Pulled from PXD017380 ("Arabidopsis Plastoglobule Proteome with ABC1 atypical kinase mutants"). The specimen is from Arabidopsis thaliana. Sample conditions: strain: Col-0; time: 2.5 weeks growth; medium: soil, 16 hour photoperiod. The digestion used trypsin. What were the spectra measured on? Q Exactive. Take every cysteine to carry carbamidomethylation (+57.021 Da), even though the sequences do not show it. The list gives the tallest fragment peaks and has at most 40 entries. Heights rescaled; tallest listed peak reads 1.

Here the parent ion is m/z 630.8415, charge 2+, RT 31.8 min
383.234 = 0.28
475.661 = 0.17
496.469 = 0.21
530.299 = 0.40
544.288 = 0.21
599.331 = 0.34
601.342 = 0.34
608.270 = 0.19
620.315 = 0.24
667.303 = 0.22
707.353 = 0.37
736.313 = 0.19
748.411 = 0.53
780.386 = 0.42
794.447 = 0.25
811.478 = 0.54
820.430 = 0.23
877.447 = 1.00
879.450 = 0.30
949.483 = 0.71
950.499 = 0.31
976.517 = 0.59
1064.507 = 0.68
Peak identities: 530.299 [y6]; 601.342 [y7 +A]; 748.411 [y8 +F]; 877.447 [y9 +E]; 976.517 [y10 +V]; 544.288 [y11-NH3(2+)]
Proposed peptide: GVQVEFAGGGALR 0.90
Modified residues: none
Formula: C55H89N17O17
Bonds covered: 5 of 12
Precursor neutral mass: 1259.668 Da
Residues whose order the peaks leave open: G1-Q3, G8-R13